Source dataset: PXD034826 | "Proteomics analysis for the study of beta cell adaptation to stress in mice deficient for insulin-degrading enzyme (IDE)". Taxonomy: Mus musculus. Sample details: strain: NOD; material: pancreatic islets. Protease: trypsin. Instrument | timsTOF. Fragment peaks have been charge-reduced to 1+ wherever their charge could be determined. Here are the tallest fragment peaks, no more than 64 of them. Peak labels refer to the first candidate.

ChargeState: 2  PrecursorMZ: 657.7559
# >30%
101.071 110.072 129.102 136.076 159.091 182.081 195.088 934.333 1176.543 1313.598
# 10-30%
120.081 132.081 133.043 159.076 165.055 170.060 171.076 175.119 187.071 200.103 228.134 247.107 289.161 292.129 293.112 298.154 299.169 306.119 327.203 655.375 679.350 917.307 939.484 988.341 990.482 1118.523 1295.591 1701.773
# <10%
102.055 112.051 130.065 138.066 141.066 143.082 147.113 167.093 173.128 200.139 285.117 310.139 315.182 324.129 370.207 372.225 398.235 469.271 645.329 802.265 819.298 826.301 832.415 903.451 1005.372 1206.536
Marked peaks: y1+ +Y 182.081 | y2+ +Q 310.139 | b2+ +WK 315.182 | b7+ 934.333 | b8+ +A 1005.372 | y2-H2O+ 292.129 | y2-NH3+ 293.112 | b2-NH3+ 298.154 | b7-NH3+ 917.307 | b8-NH3+ 988.341 | Q immonium 101.071 | C(cam) immonium 133.043 | Y immonium 136.076 | W immonium 159.091
Top candidate: WKDDNC(cam)DAQY [99%]
Monoisotopic mass: 1313.4983 Da | Intensity explained: 30% | Cleavages seen: 4 of 9 | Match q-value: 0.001 | Source protein: Lithostathine-1 (Reg1, P43137) | Residues: 148-157 | Species: Mus musculus | Measured neutral mass: 1313.497 Da | Cleavage: one end was not made by the enzyme | Order taken from the database: W1-K2, D3-D7